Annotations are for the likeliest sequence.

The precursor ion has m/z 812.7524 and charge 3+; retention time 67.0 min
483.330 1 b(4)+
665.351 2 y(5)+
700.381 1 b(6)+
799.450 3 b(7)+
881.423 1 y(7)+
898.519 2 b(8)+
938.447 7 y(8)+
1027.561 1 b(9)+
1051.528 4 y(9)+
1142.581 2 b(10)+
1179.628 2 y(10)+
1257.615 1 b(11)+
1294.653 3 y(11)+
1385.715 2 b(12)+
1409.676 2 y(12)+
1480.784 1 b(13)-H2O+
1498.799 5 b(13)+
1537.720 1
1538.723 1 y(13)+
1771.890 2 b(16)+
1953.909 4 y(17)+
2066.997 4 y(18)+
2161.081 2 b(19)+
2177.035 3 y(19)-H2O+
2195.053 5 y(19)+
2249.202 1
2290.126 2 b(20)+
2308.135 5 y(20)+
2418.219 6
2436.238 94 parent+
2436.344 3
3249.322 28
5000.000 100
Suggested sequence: KLQIGC(+57.02)VVEDDKIGTDFLEEK
Confidence in the match: confident, 99%
Modifications: carbamidomethylation on C6
Molecular formula: C106H174N26O37S
Monoisotopic mass: 2435.2254 Da
Precursor mass error: +4.1 ppm
Intensity explained: 54%
Cleavages seen: 16 of 20
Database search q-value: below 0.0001
Precursor neutral mass: 2435.235 Da

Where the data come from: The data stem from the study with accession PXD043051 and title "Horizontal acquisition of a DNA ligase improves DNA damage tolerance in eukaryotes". The sample material stems from Adineta vaga. Experimental condition: material: whole animal soluble protein extract. The proteins had been digested by trypsin. Mass spectrometer: timsTOF Pro.